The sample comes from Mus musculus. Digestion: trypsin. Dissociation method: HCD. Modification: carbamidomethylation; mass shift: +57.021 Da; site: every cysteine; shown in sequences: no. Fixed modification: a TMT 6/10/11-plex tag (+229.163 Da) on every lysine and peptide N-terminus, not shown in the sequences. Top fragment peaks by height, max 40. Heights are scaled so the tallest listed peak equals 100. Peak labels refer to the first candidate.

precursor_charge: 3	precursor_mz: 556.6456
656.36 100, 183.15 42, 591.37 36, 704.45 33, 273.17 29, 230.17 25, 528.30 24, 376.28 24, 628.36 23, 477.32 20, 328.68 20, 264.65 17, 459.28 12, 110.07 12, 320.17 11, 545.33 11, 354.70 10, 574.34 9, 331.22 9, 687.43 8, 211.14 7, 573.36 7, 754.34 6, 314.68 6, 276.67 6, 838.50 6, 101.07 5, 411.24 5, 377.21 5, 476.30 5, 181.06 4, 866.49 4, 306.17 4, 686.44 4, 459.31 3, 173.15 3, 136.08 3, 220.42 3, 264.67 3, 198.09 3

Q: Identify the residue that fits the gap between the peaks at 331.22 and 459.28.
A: Subtraction gives 128.06, which matches the residue mass of glutamine (Q) (128.06).

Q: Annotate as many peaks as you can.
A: 376.28 y1+ +K, 477.32 y2+ +T, 591.37 y3+ +N, 704.45 y4+ +L, 331.22 b1+ +T, 459.28 b2+ +Q, 754.34 b4+ +S[Phospho]Q, 459.31 y2-H2O+, 573.36 y3-H2O+, 574.34 y3-NH3+, 686.44 y4-H2O+, 687.43 y4-NH3+, 528.30 b3-H3PO4+, 656.36 b4-H3PO4+, 866.49 b6-H3PO4+, 183.15 PI-CO internal, 211.14 PI internal, 101.07 Imm-Q, 230.17 whole tag

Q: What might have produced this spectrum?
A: TQS[Phospho]QPILNTK (confidence 0.99)

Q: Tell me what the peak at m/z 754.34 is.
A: That peak, m/z 754.34, is b4+: the first 4 residues (TQSQ), charge 1+.

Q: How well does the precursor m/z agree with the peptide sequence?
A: Error +5.3 ppm vs. calculated m/z 556.6426.